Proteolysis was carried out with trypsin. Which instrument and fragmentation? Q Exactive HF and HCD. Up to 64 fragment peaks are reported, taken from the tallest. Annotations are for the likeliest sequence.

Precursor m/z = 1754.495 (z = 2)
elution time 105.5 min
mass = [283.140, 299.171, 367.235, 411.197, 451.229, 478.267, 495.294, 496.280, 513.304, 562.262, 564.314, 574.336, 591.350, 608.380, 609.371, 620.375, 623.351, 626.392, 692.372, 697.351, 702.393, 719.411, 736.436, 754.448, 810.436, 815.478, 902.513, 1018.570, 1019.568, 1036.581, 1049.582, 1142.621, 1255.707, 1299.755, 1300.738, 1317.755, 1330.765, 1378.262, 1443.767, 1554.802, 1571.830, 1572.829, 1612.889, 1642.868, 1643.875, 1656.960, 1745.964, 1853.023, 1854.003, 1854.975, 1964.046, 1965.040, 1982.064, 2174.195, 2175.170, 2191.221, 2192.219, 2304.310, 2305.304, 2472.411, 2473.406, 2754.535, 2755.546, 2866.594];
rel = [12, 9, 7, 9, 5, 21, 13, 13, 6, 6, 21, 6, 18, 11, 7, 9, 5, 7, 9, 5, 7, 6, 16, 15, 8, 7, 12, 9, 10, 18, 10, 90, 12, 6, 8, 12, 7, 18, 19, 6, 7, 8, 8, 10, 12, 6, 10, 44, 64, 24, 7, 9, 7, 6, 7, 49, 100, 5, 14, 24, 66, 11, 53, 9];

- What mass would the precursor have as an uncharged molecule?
  3506.975 Da, obtained as 2 × (m/z − 1.00728).

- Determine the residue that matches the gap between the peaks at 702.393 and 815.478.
  The gap is 113.085, which matches leucine or isoleucine (L/I), residue mass 113.084.

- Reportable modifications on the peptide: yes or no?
  Nope.

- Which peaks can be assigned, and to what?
  574.336 = y4, 702.393 = y5 +Q, 815.478 = y6 +L, 1142.621 = y9 +PTE, 1255.707 = y10 +I, 1443.767 = y12 +GM, 1571.830 = y13 +Q, 1642.868 = y14 +A, 1853.023 = y16 +PL, 2191.221 = y19 +PLQ, 2304.310 = y20 +L, 1300.738 = y23²⁺ +QPA, 2754.535 = y25 +PG, 299.171 = b3 +QGL, 513.304 = b5 +LT, 626.392 = b6 +I, 754.448 = b7 +Q, 1036.581 = b10 +PGQ, 1317.755 = b13 +PAL, 1554.802 = y13-NH3, 1964.046 = y17-NH3, 2174.195 = y19-NH3, 495.294 = b5-H2O, 496.280 = b5-NH3, 608.380 = b6-H2O, 609.371 = b6-NH3, 736.436 = b7-H2O, 1018.570 = b10-H2O, 1019.568 = b10-NH3, 1299.755 = b13-H2O, 1745.964 = p-NH3²⁺, 283.140 = int(QPG), 411.197 = int(QPGQ), 451.229 = int(PGQPA), 564.314 = int(PGQPAL), 620.375 = int(PALPLQ), 697.351 = int(PTELQQ), 1572.829 = y13+i, 1643.875 = y14+i, 1965.040 = y17-NH3+i, 2192.219 = y19+i, 2305.304 = y20+i

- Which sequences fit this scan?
  QGLLTIQPGQPALPLQPLAQGMIPTELQQLWK (prob. 0.90)

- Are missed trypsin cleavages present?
  There are none.

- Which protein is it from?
  Forkhead box protein P1 (FOXP1, Q9H334), residues 202 to 233.

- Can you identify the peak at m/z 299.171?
  m/z: 299.171 | Ion: b3 | Description: the first 3 residues (QGL), charge 1+

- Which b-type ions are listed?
  b3, b5, b6, b7, b10 and b13.